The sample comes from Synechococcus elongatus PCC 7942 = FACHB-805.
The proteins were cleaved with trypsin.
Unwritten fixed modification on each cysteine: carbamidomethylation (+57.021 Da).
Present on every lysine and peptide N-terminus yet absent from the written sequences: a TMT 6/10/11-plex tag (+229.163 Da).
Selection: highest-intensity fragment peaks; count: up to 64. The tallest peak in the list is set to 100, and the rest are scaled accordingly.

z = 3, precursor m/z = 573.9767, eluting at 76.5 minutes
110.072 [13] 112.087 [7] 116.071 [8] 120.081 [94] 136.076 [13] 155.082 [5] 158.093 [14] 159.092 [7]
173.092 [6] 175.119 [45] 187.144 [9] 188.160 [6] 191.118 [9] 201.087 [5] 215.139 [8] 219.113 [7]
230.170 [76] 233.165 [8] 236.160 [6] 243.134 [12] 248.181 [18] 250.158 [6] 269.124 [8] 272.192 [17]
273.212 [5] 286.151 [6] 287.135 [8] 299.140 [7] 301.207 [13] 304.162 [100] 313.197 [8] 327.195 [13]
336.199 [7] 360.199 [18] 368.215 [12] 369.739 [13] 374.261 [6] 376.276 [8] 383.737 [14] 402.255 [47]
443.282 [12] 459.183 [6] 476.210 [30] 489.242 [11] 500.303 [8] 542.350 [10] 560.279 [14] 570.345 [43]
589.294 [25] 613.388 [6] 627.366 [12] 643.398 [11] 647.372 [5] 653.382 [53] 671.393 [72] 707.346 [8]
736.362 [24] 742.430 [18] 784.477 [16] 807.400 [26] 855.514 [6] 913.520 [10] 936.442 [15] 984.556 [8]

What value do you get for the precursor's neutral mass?
Taking the proton mass 1.00728 off the m/z and then multiplying by 3 gives 1718.908 Da.

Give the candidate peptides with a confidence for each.
1. ATPATLEAFLGDER: 0.99

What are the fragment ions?
imm(R-NH3)	112.09
imm(F)	120.08
int AT-H2O	155.08
y1-NH3	158.09
int AT	173.09
y1	175.12
int TL-CO	187.14
int AF-CO	191.12
int EA	201.09
int TL	215.14
int AF	219.11
tag ion	230.17
int LE	243.13
a1	273.21
y2-H2O	286.15
y2-NH3	287.14
b1	301.21
y2	304.16
a2	374.26
b2	402.26
y4-NH3	459.18
y4	476.21
a4	542.35
b4	570.35
y5	589.29
a5	643.40
b5-H2O	653.38
b5	671.39
y6	736.36
b6	784.48
y7	807.40
b7	913.52
y8	936.44
b8	984.56

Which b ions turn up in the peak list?
b1, b2, b4, b5, b6, b7 and b8.

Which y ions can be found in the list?
y1, y2, y4, y5, y6, y7 and y8.